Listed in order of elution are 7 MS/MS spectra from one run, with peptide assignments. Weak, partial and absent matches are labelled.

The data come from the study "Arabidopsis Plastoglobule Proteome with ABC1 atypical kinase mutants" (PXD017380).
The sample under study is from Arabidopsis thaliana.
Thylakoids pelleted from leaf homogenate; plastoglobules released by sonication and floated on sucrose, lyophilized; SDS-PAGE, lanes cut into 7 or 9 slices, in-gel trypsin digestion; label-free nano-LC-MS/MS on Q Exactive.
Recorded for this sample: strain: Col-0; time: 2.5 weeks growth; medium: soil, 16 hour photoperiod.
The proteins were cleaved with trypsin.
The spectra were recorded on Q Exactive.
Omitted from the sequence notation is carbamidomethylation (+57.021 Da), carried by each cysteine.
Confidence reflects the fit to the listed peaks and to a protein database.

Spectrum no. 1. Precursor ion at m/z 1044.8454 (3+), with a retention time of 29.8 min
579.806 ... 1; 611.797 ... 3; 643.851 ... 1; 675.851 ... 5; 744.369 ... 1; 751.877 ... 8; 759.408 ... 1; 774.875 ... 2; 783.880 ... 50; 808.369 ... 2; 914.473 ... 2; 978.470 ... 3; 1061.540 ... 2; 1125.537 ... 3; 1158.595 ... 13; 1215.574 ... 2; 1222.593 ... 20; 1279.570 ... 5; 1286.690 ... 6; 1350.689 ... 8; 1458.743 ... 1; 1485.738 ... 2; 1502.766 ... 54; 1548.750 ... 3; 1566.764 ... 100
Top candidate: unidentified

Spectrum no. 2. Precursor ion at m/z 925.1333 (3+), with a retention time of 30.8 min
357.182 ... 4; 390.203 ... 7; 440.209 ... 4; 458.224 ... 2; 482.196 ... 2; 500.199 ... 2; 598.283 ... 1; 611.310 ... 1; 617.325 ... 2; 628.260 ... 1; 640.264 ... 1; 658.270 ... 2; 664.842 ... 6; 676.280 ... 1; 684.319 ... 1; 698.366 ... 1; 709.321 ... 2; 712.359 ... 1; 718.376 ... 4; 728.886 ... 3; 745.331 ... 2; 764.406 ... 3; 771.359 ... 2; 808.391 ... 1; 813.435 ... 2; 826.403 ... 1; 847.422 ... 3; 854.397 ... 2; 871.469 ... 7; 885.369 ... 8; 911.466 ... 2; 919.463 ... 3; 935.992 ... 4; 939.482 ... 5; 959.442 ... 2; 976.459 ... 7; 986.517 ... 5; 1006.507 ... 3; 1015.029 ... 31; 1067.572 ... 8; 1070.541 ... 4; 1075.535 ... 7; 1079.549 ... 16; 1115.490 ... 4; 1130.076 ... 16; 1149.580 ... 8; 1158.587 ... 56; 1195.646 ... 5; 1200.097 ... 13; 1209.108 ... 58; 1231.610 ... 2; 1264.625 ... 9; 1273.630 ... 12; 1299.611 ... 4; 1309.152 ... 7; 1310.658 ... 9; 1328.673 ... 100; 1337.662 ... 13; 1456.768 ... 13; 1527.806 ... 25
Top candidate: VGAETGTEGTETIAKPGVVEETGGIKQD 99%
Theoretical neutral mass: 2772.3665 Da
Interpreted peaks:
  357.182 b4
  390.203 y3
  440.209 b5-H2O
  458.224 b5
  598.283 b7-H2O
  617.325 y6
  664.842 y13²⁺
  718.376 y7
  728.886 y14²⁺
  745.331 b8
  764.406 y15²⁺
  847.422 y8
  871.469 y17²⁺
  919.463 parent-NH3³⁺
  935.992 y18²⁺
  959.442 y9-NH3
  976.459 y9
  986.517 y19²⁺
  1006.507 y20-NH3²⁺
  1015.029 y20²⁺
  1070.541 y21-H2O²⁺
  1075.535 y10
  1079.549 y21²⁺
  1115.490 b12-H2O
  1130.076 y22²⁺
  1149.580 y23-H2O²⁺
  1158.587 y23²⁺
  1200.097 y24-H2O²⁺
  1209.108 y24²⁺
  1231.610 y12
  1264.625 y25-H2O²⁺
  1273.630 y25²⁺
  1299.611 b14-H2O
  1309.152 y26²⁺
  1310.658 y13-H2O
  1328.673 y13
  1337.662 y27²⁺
  1456.768 y14
  1527.806 y15

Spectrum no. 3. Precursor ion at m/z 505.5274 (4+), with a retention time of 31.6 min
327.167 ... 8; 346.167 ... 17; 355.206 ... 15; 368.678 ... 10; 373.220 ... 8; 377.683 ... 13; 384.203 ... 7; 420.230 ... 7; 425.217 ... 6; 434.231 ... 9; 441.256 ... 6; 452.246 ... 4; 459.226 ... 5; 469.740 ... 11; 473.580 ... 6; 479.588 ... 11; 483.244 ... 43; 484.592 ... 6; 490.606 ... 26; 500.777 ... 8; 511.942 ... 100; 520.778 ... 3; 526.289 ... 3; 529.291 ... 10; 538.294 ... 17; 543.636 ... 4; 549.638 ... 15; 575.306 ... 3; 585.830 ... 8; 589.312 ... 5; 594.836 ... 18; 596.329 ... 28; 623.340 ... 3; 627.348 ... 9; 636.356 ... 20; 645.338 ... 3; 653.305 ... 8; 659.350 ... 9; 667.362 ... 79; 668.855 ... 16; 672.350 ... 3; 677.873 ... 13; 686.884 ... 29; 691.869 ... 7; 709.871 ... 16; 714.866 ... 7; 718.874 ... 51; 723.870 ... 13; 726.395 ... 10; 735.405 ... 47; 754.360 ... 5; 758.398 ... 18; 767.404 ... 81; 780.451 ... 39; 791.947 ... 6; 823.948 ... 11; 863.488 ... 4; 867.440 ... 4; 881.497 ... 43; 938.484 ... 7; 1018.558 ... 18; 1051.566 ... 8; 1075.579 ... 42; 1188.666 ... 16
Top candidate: ASTIIPTM(ox)IGHTIAIHNGR 99%
Theoretical neutral mass: 2018.0731 Da
Taxon: Arabidopsis thaliana
Interpreted peaks:
  441.256 y8²⁺
  459.226 internal-IPTM(ox)
  479.588 y13³⁺
  483.244 y4
  500.777 y9-H2O²⁺
  511.942 y14³⁺
  529.291 y10-H2O²⁺
  538.294 y10²⁺
  549.638 y15³⁺
  585.830 y11-H2O²⁺
  594.836 y11²⁺
  596.329 y5
  659.350 y12-H2O²⁺
  667.362 y6
  686.884 y13-CH4SO²⁺
  709.871 y13-H2O²⁺
  718.874 y13²⁺
  735.405 y14-CH4SO²⁺
  758.398 y14-H2O²⁺
  767.404 y14²⁺
  780.451 y7
  791.947 y15-CH4SO²⁺
  823.948 y15²⁺
  863.488 y8-H2O
  881.497 y8
  1018.558 y9
  1075.579 y10
  1188.666 y11

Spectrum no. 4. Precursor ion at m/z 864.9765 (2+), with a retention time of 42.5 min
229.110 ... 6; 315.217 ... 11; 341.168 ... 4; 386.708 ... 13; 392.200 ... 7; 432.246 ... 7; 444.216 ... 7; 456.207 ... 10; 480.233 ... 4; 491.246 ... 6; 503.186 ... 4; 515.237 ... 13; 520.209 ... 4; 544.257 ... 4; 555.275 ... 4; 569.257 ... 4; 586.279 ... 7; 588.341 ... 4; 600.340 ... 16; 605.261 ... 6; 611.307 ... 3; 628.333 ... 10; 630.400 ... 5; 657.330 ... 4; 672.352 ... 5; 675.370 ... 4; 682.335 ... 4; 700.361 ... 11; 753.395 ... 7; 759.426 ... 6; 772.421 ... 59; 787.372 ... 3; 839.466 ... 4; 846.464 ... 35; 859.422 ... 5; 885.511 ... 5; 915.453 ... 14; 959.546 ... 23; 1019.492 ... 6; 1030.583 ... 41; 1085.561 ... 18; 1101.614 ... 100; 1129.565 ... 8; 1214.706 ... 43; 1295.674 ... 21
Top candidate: ENVTAALAGDNLRTRK 90%
Theoretical neutral mass: 1727.9278 Da
Taxon: Arabidopsis thaliana
Interpreted peaks:
  444.216 b4
  515.237 b5
  569.257 b6-NH3
  586.279 b6
  682.335 b7-NH3
  753.395 b8-NH3
  885.511 y7-NH3
  959.546 y8
  1030.583 y9
  1214.706 y11

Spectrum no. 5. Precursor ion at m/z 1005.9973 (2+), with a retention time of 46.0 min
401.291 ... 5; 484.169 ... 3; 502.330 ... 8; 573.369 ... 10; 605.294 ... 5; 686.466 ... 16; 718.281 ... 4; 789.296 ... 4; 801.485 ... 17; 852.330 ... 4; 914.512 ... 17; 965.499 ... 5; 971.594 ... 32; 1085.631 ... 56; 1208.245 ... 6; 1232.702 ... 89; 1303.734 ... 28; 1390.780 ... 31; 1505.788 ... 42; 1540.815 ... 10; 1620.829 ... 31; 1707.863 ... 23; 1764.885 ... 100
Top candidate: M(ox)VGSDDSAFNGLDLATLIR 99%
Theoretical neutral mass: 2009.9728 Da
Interpreted peaks:
  401.291 y3
  502.330 y4
  573.369 y5
  686.466 y6
  801.485 y7
  971.594 y9
  1085.631 y10
  1232.702 y11
  1303.734 y12
  1390.780 y13
  1505.788 y14
  1620.829 y15
  1707.863 y16
  1764.885 y17

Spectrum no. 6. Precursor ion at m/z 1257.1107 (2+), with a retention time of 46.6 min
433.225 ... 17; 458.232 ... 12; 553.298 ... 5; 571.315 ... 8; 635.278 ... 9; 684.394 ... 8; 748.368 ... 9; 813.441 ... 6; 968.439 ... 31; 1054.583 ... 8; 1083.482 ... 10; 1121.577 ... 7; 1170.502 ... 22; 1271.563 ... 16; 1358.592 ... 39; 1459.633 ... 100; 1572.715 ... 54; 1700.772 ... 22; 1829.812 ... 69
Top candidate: TQLDLLEQLTSTSDGYLSDGGGSR 99%
Theoretical neutral mass: 2512.1929 Da
Taxon: Arabidopsis thaliana
Interpreted peaks:
  433.225 y5
  458.232 b4
  553.298 b5-H2O
  571.315 b5
  635.278 y7
  684.394 b6
  748.368 y8
  813.441 b7
  968.439 y10
  1054.583 b9
  1083.482 y11
  1170.502 y12
  1271.563 y13
  1358.592 y14
  1459.633 y15
  1572.715 y16
  1700.772 y17
  1829.812 y18

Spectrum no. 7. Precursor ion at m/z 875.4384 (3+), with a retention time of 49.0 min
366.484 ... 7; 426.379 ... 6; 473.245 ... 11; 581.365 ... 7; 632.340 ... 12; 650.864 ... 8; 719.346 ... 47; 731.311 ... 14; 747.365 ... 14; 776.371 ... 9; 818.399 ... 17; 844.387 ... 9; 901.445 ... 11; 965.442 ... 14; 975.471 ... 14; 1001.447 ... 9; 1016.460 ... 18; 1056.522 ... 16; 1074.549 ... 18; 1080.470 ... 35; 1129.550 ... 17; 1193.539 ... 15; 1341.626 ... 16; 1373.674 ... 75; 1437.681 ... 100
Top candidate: SEYGGPGTLLVIPFIDM(ox)ADTLNER 90%
Theoretical neutral mass: 2623.2840 Da
Taxon: Arabidopsis thaliana
Interpreted peaks:
  473.245 internal-PFID
  581.365 internal-PGTLLV
  632.340 y5
  719.346 y12²⁺
  731.311 b8-H2O
  747.365 y6
  818.399 y7
  844.387 b9-H2O
  901.445 y8-CH4SO
  965.442 y8
  975.471 b10
  1056.522 b11-H2O
  1074.549 b11
  1080.470 y9
  1129.550 y10-CH4SO
  1193.539 y10
  1373.674 y12-CH4SO
  1437.681 y12